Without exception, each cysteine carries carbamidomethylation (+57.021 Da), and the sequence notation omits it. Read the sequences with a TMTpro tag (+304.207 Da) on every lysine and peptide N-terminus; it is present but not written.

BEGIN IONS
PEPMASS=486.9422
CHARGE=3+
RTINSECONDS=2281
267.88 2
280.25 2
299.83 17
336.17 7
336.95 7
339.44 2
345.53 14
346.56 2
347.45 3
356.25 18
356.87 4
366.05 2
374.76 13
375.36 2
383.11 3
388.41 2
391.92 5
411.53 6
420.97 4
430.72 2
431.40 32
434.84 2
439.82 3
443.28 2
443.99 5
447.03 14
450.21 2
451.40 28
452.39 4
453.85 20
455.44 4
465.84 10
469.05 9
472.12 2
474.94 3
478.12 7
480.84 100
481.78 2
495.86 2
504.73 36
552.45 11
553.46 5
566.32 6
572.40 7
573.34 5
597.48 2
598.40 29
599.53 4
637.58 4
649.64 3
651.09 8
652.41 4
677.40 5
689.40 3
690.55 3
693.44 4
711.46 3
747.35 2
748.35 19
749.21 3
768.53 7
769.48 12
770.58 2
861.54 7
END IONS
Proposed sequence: DQEALM(ox)K
P(correct): 0.90
Formula: C50[13C]14H109N11[15N]4O20S; Theoretical neutral mass: 1457.8045 Da; Share of listed intensity explained: 58%; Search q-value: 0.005; Protein match: Myb-binding protein 1A (MYBBP1A, Q9BQG0); Position in protein: 152-158; Protein's organism: Homo sapiens; Stretches of unproven order: D1-E3
Assigned peaks: 480.84 (precursor-H2O+++); 504.73 (b6++); 431.40 (b5++); 598.40 (y2+); 451.40 (y1+); 748.35 (b4+); 356.25 (y3++); 299.83 (y2++); 374.76 (b4++); 861.54 (b5+); 391.92 (y4++); 677.40 (b3+); 452.39 (y1+ isotope); 599.53 (y2+ isotope); 749.21 (b4+ isotope); 711.46 (y3+)

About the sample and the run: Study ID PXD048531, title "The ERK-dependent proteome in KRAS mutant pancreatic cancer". In terms of species, the sample is from Homo sapiens. Conditions of this sample: material: cultured cells; health: pancreatic ductal adenocarcinoma (KRAS mutant); extract: total peptides (global proteome); multiplexed conditions: SCH772984 1 uM vs vehicle (DMSO), 1 h and 24 h; fraction: 16. Protease: trypsin. The measurements used Orbitrap Fusion Lumos as the mass spectrometer and CID for fragmentation. Low-resolution MS/MS; allow 0.5 m/z on fragment masses.